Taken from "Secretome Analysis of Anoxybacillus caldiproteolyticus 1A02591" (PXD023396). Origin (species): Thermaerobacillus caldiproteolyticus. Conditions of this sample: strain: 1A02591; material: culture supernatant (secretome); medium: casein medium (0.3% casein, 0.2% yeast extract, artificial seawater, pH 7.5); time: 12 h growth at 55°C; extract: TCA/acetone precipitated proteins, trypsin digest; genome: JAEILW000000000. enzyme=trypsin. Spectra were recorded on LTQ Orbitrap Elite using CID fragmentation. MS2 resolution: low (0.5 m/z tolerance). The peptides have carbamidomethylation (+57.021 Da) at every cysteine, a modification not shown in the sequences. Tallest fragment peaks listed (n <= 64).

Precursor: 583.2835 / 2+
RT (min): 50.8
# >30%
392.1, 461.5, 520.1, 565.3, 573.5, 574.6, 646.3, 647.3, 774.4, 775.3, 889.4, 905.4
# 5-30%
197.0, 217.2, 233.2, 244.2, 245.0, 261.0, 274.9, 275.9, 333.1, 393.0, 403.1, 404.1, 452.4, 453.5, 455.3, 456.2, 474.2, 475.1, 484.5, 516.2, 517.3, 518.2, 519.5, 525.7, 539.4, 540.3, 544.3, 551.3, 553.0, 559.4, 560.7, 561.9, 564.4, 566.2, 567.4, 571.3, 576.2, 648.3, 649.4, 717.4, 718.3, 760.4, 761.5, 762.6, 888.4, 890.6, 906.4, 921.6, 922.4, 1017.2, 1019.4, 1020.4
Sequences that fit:
1) M(ox)LMGAGDEVVK: likely
2) MLM(ox)GAGDEVVK: unlikely
From protein: acetate--CoA ligase (HNR31_000583, A0A7W0BWT8); Residues: 309-319; Measured neutral mass: 1164.552 Da
Annotation (best match): y_4 = 474.2 | y_6 = 646.3 | y_7 = 717.4 | y_8 = 774.4 | y_9 = 905.4 | y_9 2+ = 453.5 | b_2 = 261.0 | b_3 = 392.1 | b_5 = 520.1 | b_10 = 1019.4 | y_5-H2O = 571.3 | y_9-NH3 = 888.4 | a_2 = 233.2 | prec-H2O 2+ = 574.6 | b_3 isotope = 393.0 | y_7 isotope = 718.3 | y_8 isotope = 775.3 | y_9 isotope = 906.4 | b_10 isotope = 1020.4